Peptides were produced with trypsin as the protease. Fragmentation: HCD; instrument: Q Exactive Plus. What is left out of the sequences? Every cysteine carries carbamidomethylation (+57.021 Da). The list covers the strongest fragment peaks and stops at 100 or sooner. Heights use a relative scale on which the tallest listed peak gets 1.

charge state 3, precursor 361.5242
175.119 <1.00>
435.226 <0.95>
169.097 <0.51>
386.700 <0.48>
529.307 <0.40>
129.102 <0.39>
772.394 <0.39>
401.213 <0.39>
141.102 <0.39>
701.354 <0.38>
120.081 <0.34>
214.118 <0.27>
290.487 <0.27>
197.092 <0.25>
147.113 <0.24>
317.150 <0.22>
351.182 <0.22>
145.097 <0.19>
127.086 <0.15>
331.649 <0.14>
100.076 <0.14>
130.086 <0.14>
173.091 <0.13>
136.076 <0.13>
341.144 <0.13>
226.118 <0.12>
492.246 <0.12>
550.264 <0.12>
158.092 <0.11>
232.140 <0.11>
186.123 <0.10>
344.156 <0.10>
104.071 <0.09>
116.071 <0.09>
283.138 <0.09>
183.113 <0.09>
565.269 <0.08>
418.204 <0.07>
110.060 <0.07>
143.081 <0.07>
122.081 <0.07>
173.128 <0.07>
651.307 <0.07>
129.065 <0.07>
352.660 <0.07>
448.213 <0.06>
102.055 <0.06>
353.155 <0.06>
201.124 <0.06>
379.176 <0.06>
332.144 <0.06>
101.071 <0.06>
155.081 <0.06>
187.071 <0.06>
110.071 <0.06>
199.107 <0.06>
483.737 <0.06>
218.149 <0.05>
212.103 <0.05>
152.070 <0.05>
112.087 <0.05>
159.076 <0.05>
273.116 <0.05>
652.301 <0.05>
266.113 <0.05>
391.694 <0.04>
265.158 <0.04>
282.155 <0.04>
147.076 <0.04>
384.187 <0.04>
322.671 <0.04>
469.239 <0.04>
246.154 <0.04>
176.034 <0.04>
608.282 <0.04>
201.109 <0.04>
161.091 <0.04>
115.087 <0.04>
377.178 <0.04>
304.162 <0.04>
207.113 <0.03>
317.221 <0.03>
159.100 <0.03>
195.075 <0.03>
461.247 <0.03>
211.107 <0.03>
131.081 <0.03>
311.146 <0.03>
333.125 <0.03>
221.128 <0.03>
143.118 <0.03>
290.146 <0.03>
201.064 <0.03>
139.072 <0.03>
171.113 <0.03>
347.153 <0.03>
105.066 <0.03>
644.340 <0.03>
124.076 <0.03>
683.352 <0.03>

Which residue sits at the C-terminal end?
R = arginine.

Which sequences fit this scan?
1. VNPAGDKPER	very high, 99%

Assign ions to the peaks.
101.07	AG-CO internal
102.06	E immonium
112.09	R-NH3 immonium
129.07	AG internal
141.10	PA-CO internal
158.09	y1-NH3
169.10	PA internal
175.12	y1
186.12	a2
197.09	b2-NH3
201.11	y3^2
212.10	NP internal
214.12	b2
226.12	PAG internal
265.16	y4^2
283.14	NPA internal
290.49	y8^3
304.16	y2
322.67	y5^2
341.14	PAGD internal
351.18	y6^2
384.19	y3-NH3
386.70	y7^2
401.21	y3
435.23	y8^2
469.24	PAGDK internal
483.74	y9-NH3^2
492.25	y9^2
529.31	y4
644.34	y5
683.35	y6-H2O
701.35	y6
772.39	y7